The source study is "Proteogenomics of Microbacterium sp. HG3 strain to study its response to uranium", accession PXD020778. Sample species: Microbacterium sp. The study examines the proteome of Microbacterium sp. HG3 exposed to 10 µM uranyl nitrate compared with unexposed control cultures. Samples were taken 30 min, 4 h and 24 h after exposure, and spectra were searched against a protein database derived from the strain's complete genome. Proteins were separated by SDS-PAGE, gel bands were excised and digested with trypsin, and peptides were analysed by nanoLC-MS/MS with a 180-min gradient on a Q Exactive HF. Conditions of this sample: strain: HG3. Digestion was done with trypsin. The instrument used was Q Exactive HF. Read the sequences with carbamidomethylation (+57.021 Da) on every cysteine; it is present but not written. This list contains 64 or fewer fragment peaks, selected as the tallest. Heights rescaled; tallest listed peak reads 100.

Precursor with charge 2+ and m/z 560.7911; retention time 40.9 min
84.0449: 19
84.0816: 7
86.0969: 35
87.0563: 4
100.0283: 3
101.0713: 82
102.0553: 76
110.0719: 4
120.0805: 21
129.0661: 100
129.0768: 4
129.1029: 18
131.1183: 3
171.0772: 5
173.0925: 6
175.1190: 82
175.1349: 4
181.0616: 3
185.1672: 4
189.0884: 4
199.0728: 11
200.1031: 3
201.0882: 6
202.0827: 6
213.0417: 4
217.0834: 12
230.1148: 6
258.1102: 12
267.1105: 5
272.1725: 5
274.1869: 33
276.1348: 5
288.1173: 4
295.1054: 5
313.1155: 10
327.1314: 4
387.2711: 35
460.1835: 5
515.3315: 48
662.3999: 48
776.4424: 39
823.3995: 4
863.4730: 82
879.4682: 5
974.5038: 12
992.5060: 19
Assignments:
84.04: imm E-H2O
86.10: imm L/I
87.06: imm N
101.07: a2
102.06: imm E
120.08: imm F
129.07: b2
173.09: AE-CO internal
175.12: y1
189.09: ES-CO internal
199.07: ES-H2O internal
201.09: AE internal
202.08: SN internal
217.08: ES internal
230.11: a3
258.11: b3
274.19: y2
276.13: FQ internal
288.12: AES internal
327.13: b4-H2O
387.27: y3
515.33: y4
662.40: y5
776.44: y6
863.47: y7
974.50: y8-H2O
Peptide call: GAESNFQLVR
Assignment confidence: secure
Alternative assignments: n/a
Error: +0.3 ppm; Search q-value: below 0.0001